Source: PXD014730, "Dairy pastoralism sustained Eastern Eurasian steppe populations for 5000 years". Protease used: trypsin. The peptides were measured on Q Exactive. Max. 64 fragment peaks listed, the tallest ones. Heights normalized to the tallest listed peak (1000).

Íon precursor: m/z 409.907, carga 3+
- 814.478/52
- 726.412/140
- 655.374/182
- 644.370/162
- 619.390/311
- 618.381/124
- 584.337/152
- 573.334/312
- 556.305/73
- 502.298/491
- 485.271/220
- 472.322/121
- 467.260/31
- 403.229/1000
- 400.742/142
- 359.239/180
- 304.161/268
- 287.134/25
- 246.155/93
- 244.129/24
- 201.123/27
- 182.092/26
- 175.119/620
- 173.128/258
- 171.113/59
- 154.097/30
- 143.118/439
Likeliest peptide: GIDKAVAAVVER
Conf.: 0.99
Competing matches: nothing close
Modified residues: none
Chemical formula: C53H94N16O17
Calculated mass: 1226.6983 Da
Precursor neutral mass: 1226.699 Da
Order taken from the database: G1-I2, D3-K4
Fragment assignments: 175.119 -> y1; 304.161 -> y2; 403.229 -> y3; 502.298 -> y4; 573.334 -> y5; 644.370 -> y6; 814.478 -> y8; 171.113 -> b2; 485.271 -> b5; 584.337 -> b6; 655.374 -> b7; 726.412 -> b8; 287.134 -> y2-NH3; 556.305 -> y5-NH3; 467.260 -> b5-H2O; 143.118 -> a2; 244.129 -> int DK